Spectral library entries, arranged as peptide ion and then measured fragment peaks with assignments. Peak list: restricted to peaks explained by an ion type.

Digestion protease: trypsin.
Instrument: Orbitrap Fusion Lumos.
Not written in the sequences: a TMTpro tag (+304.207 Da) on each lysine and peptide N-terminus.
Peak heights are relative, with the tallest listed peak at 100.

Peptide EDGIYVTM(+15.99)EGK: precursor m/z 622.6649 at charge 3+
mass_to_charge:136.075; rel:41; ion:imm. Y
mass_to_charge:249.090; rel:12; ion:int(TM(+15.99))
mass_to_charge:277.085; rel:5; ion:int(M(+15.99)E)
mass_to_charge:305.214; rel:6; ion:intact tag
mass_to_charge:360.714; rel:4; ion:y4-CH4SO²⁺
mass_to_charge:392.713; rel:5; ion:y4²⁺
mass_to_charge:411.238; rel:5; ion:y5-CH4SO²⁺
mass_to_charge:434.258; rel:5; ion:b1
mass_to_charge:443.237; rel:4; ion:y5²⁺
mass_to_charge:451.320; rel:21; ion:y1
mass_to_charge:508.341; rel:60; ion:y2
mass_to_charge:549.283; rel:14; ion:b2
mass_to_charge:606.305; rel:39; ion:b3
mass_to_charge:619.373; rel:11; ion:y3-H2O
mass_to_charge:637.383; rel:43; ion:y3
mass_to_charge:691.394; rel:29; ion:a4
mass_to_charge:719.389; rel:100; ion:b4
mass_to_charge:784.419; rel:8; ion:y4
mass_to_charge:821.467; rel:15; ion:y5-CH4SO
mass_to_charge:882.451; rel:67; ion:b5
mass_to_charge:885.468; rel:7; ion:y5
mass_to_charge:981.522; rel:11; ion:b6
mass_to_charge:1064.561; rel:4; ion:b7-H2O
Confidence: secure, 99%

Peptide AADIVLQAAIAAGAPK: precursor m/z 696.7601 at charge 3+
mass_to_charge:200.102; rel:7; ion:int(QA)
mass_to_charge:242.149; rel:16; ion:int(LQ)
mass_to_charge:256.164; rel:2; ion:int(AAI)
mass_to_charge:271.139; rel:6; ion:int(QAA)
mass_to_charge:274.689; rel:3; ion:y2²⁺
mass_to_charge:305.213; rel:3; ion:intact tag
mass_to_charge:313.186; rel:7; ion:int(LQA)
mass_to_charge:341.216; rel:3; ion:int(VLQ)
mass_to_charge:384.223; rel:3; ion:int(LQAA)
mass_to_charge:451.318; rel:9; ion:y1
mass_to_charge:548.371; rel:100; ion:y2
mass_to_charge:562.314; rel:13; ion:b3
mass_to_charge:619.408; rel:10; ion:y3
mass_to_charge:675.397; rel:36; ion:b4
mass_to_charge:676.431; rel:28; ion:y4
mass_to_charge:746.468; rel:2; ion:a5
mass_to_charge:747.466; rel:14; ion:y5
mass_to_charge:774.465; rel:83; ion:b5
mass_to_charge:818.502; rel:11; ion:y6
mass_to_charge:887.548; rel:28; ion:b6
mass_to_charge:931.587; rel:3; ion:y7
mass_to_charge:1002.623; rel:1; ion:y8
mass_to_charge:1015.607; rel:4; ion:b7
mass_to_charge:1086.646; rel:4; ion:b8
mass_to_charge:1157.680; rel:4; ion:b9
Confidence: secure, 99%

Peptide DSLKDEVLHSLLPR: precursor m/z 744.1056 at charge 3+
mass_to_charge:255.144; rel:41; ion:y2-NH3
mass_to_charge:272.171; rel:77; ion:y2
mass_to_charge:305.214; rel:29; ion:intact tag
mass_to_charge:385.255; rel:24; ion:y3
mass_to_charge:420.241; rel:100; ion:b1
mass_to_charge:584.346; rel:77; ion:b5²⁺
mass_to_charge:585.371; rel:76; ion:y5
mass_to_charge:648.869; rel:55; ion:b6²⁺
mass_to_charge:698.401; rel:54; ion:b7²⁺
mass_to_charge:722.431; rel:64; ion:y6
mass_to_charge:738.437; rel:58; ion:precursor-NH3³⁺
mass_to_charge:754.944; rel:67; ion:b8²⁺
mass_to_charge:755.445; rel:69; ion:b8²⁺ iso1
mass_to_charge:835.510; rel:46; ion:y7
mass_to_charge:906.037; rel:75; ion:y13²⁺
mass_to_charge:906.539; rel:96; ion:y13²⁺ iso1
mass_to_charge:934.584; rel:49; ion:y8
mass_to_charge:1063.625; rel:99; ion:y9
mass_to_charge:1178.655; rel:42; ion:y10
Confidence: secure, 99%

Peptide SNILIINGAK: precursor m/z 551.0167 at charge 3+
mass_to_charge:305.215; rel:11; ion:intact tag
mass_to_charge:451.320; rel:71; ion:y1
mass_to_charge:506.289; rel:47; ion:b2
mass_to_charge:522.357; rel:15; ion:y2
mass_to_charge:579.380; rel:38; ion:y3
mass_to_charge:591.379; rel:24; ion:a3
mass_to_charge:619.373; rel:100; ion:b3
mass_to_charge:676.396; rel:12; ion:y4-NH3
mass_to_charge:693.421; rel:38; ion:y4
mass_to_charge:732.457; rel:100; ion:b4
mass_to_charge:789.485; rel:8; ion:y5-NH3
mass_to_charge:806.510; rel:8; ion:y5
mass_to_charge:845.541; rel:24; ion:b5
Confidence: secure, 99%